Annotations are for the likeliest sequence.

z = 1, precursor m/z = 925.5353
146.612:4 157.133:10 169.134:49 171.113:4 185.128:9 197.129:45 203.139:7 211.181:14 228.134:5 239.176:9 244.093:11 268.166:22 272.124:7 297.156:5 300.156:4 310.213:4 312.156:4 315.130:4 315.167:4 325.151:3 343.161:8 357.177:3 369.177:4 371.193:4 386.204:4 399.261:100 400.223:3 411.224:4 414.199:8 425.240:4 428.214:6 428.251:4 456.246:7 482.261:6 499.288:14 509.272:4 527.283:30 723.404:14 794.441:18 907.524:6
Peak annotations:
y2: 203.139
y4: 399.261
b3: 244.093
b4: 357.177
b5: 414.199
b6: 527.283
b8: 723.404
b9: 794.441
y2-H2O: 185.128
b6-H2O: 509.272
a5: 386.204
a6: 499.288
p-H2O: 907.524
internal PV-CO: 169.134
internal GL: 171.113
internal PV: 197.129
internal GLG: 228.134
internal GLP: 268.166
internal EGL: 300.156
internal LPV: 310.213
Call: GEGLGLPVAL
Reliability: 80%
Not ruled out: ALADGVPVAL (10%)
More than one peptide fits the precursor and some of the fragments.

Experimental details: In terms of species, the sample is from Homo sapiens. The sample: run type: fraction series; strain: SK-N-MC expressing HLA-A*02:01; material: cells; health: Ewing sarcoma; treatment: interferon gamma; dose: 100 IU/mL; time: 24 h; extract: HLA class I peptides (bb7.2 immunoprecipitation); fraction: 2. Enzyme field: none; sample not digested. How were the spectra acquired? On Orbitrap Fusion, using HCD.